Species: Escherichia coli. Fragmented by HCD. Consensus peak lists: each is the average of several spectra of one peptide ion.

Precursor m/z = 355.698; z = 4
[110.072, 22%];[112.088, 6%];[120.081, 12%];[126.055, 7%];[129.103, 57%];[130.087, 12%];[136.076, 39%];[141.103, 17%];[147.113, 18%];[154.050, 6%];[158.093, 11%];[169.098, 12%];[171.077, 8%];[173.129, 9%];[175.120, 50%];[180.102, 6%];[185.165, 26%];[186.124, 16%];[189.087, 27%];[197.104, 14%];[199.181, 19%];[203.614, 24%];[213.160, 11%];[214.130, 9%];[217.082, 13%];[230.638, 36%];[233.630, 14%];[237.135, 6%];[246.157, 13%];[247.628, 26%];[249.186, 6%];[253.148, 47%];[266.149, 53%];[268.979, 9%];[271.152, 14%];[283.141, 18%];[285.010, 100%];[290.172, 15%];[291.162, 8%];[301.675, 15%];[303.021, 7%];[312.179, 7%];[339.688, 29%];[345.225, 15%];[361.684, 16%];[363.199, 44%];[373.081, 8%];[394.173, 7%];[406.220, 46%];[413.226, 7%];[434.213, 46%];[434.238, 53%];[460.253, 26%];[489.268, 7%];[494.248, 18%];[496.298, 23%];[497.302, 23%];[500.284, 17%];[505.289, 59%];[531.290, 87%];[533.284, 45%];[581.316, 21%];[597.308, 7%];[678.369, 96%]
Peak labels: 678.369 = y6; 266.149 = internal PPA; 175.120 = y1; 363.199 = b7-NH3 2+; 339.688 = y6 2+; 460.253 = b9-NH3 2+; 110.072 = imm. H; 581.316 = y5; 199.181 = a2; 233.630 = y4-H2O 2+; 158.093 = y1-NH3; 291.162 = y5 2+; 597.308 = y11 2+; 413.226 = y3; 312.179 = y2; 489.268 = y9 2+; 112.088 = imm. R-NH3
Interpretation: ILSENGKPPATHR (very strong)
Mods: none
Calculated mass: 1418.7630 Da
Explained intensity: 28%
Order not fixed by the main ion series: S3-E4, N5-K7, P9-A10